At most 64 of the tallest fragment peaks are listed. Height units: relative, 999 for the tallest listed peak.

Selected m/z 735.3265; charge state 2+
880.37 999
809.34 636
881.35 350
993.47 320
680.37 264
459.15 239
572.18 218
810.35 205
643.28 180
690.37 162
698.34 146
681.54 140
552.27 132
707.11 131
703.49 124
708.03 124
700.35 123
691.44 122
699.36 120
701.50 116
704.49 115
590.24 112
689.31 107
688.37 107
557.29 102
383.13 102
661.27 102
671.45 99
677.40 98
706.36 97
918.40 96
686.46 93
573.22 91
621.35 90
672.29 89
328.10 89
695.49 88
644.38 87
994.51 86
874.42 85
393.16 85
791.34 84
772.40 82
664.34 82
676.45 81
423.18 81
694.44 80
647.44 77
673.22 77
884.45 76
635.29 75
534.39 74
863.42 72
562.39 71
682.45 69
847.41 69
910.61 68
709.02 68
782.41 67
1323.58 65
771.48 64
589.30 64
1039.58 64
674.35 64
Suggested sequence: ESEMLAEQEFEK - 0.99
Cleavages seen: 6 of 11
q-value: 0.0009
Species: Trypanosoma cruzi
Stretches of unproven order: E1-M4, F10-K12
Assignments:
| m/z | ion |
|---|---|
| 328.10 | b3-H2O+ |
| 423.18 | y3+ |
| 459.15 | b4-H2O+ |
| 534.39 | y4-H2O+ |
| 552.27 | y4+ |
| 562.39 | a5+ |
| 572.18 | b5-H2O+ |
| 573.22 | b5-H2O+ M+1 |
| 590.24 | b5+ |
| 643.28 | b6-H2O+ |
| 644.38 | b6-H2O+ M+1 |
| 661.27 | b6+ |
| 680.37 | y5+ |
| 681.54 | y5+ M+1 |
| 772.40 | b7-H2O+ |
| 791.34 | y6-H2O+ |
| 809.34 | y6+ |
| 810.35 | y6+ M+1 |
| 863.42 | y7-NH3+ |
| 880.37 | y7+ |
| 881.35 | y7+ M+1 |
| 918.40 | b8+ |
| 993.47 | y8+ |
| 994.51 | y8+ M+1 |

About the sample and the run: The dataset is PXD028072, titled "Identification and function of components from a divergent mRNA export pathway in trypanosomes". The material is from Trypanosoma cruzi Dm28c. Enzyme: trypsin. Which instrument? LTQ Orbitrap XL ETD. Fragment masses are of low resolution, good to about 0.5 m/z.